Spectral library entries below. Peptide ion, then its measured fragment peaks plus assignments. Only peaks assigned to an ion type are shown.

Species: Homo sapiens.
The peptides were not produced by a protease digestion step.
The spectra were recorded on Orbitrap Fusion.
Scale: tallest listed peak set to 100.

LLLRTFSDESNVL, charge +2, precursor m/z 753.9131
199.180	100	a2
227.175	53	b2
231.170	40	y2
496.361	47	b4
688.364	72	b12++
946.534	82	b8
1075.581	58	b9
1162.618	32	b10
1276.650	76	b11
Reliability: very high

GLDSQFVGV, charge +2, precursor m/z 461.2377
84.044	5	immonium Q-NH3
86.096	41	immonium L/I
101.071	16	immonium Q
118.086	51	y1
120.081	30	immonium F
143.118	56	a2
157.097	13	y2-H2O
171.113	22	b2
175.071	3	internal DS-CO
175.108	100	y2
185.056	4	internal DS-H2O
198.087	3	internal SQ-H2O
203.066	10	internal DS
216.098	14	internal SQ
219.149	15	internal FV-CO
247.144	14	internal FV
274.176	10	y3
276.134	3	internal QF
286.140	12	b3
304.166	4	internal FVG
313.115	11	internal DSQ-H2O
331.125	10	internal DSQ
363.167	6	internal SQF
373.172	7	b4
421.245	22	y4
473.235	3	a5
478.193	10	internal DSQF
483.221	7	b5-H2O
501.232	16	b5
532.278	3	y5-NH3
549.304	3	y5
630.288	6	b6-H2O
631.276	5	b6-NH3
636.335	5	y6
648.299	25	b6
719.370	5	a7
729.357	11	b7-H2O
730.344	15	b7-NH3
733.351	3	y7-H2O
747.367	57	b7
751.360	3	y7
786.378	5	b8-H2O
787.368	5	b8-NH3
804.388	25	b8
Reliability: very high

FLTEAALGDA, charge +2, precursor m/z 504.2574
84.044	6	immonium E-H2O
86.096	100	immonium L/I
120.080	34	immonium F
143.118	9	internal LG-CO
145.060	15	internal GD-CO
171.113	6	internal LG
173.055	24	internal GD
187.071	8	y2-H2O
205.082	25	y2
215.139	8	internal LT
231.098	9	internal TE
233.165	17	a2
261.160	13	b2
262.103	23	y3
272.124	6	internal EAA
286.140	15	internal LGD
302.135	12	internal TEA
357.177	9	y4-H2O
362.208	6	b3
375.187	31	y4
446.227	11	y5
491.251	7	b4
517.263	10	y6
544.279	9	b5-H2O
562.289	13	b5
615.314	30	b6-H2O
633.327	64	b6
728.397	14	b7-H2O
746.408	52	b7
785.416	5	b8-H2O
803.427	9	b8
918.457	49	b9
Reliability: very high

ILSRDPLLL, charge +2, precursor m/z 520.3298
86.096	71	immonium L/I
132.102	14	y1
199.180	9	a2
227.176	6	b2
245.186	9	y2
398.239	5	b7++
470.309	3	b4
472.251	3	internal LSRD
585.337	8	b5
654.396	3	a6
682.389	11	b6
767.478	25	a7
795.473	68	b7
813.484	25	y7
880.559	4	a8
908.557	50	b8
926.565	3	y8
1039.654	100	p
Reliability: very high